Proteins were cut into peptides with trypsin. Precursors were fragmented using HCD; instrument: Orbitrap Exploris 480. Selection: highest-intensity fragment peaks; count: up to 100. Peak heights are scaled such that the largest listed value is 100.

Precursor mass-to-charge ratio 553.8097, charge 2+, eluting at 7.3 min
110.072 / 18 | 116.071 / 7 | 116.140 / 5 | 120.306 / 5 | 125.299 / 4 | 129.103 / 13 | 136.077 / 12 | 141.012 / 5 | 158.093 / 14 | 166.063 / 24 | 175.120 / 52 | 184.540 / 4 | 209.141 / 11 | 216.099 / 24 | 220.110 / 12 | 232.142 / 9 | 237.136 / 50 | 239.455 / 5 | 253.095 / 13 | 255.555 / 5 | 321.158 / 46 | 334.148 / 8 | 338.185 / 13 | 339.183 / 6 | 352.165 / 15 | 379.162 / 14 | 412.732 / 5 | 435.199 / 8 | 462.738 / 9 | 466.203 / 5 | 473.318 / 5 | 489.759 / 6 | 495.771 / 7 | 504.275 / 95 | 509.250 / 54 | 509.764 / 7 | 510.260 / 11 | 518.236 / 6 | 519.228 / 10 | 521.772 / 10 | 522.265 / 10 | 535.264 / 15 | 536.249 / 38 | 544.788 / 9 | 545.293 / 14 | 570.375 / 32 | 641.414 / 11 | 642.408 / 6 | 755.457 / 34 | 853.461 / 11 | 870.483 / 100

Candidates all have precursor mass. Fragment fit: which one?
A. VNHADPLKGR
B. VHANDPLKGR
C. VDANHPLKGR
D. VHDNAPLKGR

The answer is D. Compare the matched b and y ions: 5 for A, 7 for B, 5 for C and 11 for D.

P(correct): 99%
Explained peaks: 110.072 imm H, 158.093 y1-17, 175.120 y1, 209.141 a2, 232.142 y2, 237.136 b2, 253.095 internal HD, 352.165 b3, 466.203 b4, 473.318 y4, 504.275 y9(2+), 545.293 precursor-17(2+), 570.375 y5, 641.414 y6, 755.457 y7, 853.461 y8-17, 870.483 y8